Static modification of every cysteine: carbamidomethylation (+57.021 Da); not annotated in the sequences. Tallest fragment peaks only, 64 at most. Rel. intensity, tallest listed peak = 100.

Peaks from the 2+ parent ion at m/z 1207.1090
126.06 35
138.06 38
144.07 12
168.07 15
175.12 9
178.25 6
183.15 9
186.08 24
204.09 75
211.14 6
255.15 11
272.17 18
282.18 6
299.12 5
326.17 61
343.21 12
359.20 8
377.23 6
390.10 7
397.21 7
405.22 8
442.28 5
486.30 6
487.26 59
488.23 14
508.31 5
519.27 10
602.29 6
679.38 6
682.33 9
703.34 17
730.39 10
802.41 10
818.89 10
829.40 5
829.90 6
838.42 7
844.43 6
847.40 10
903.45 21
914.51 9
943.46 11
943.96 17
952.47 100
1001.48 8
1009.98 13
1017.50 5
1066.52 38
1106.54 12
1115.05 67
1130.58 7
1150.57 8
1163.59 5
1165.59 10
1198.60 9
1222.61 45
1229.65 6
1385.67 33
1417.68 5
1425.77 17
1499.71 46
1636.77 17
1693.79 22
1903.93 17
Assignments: 175.12 [y1] | 183.15 [internal PL-CO] | 211.14 [internal PL] | 255.15 [y2-NH3] | 272.17 [y2] | 282.18 [b3] | 326.17 [internal PLD] | 359.20 [y3] | 397.21 [internal APLD] | 405.22 [internal PLGH] | 487.26 [y4] | 519.27 [internal PLGHN] | 602.29 [y5] | 682.33 [internal PLGHNY] | 703.34 [y6] | 802.41 [y7] | 818.89 [y14^2] | 847.40 [y15^2] | 903.45 [y8] | 914.51 [b9] | 943.46 [y17-H2O^2] | 943.96 [y17-NH3^2] | 952.47 [y17^2] | 1001.48 [y18-NH3^2] | 1009.98 [y18^2] | 1066.52 [y9] | 1106.54 [y20-NH3^2] | 1115.05 [y20^2] | 1150.57 [y21^2] | 1165.59 [y10] | 1198.60 [prec-NH3^2] | 1222.61 [y11] | 1385.67 [y12] | 1499.71 [y13] | 1636.77 [y14] | 1693.79 [y15] | 1903.93 [y17]
Interpretation: LAPLDPLGHNYGVYTVTDQSPR (confidence 99%)
Calculated mass: 2412.2074 Da; Precursor mass error: -1.6 ppm; Explained intensity: 69%; Protein's organism: Homo sapiens; Observed mass: 2412.203 Da; Order not shown by the fragments: P6-L7

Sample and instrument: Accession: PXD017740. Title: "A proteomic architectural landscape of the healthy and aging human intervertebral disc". organism=Homo sapiens. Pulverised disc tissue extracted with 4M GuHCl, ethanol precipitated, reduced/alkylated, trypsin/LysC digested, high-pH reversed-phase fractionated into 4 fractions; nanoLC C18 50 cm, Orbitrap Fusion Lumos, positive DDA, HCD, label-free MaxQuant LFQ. Sample details: material: intervertebral disc; extract: 4M guanidine hydrochloride extract, tryptic peptides; fraction: high pH reversed-phase fraction 2. Proteolysis: trypsin. Run on Orbitrap Fusion Lumos, fragmented with HCD.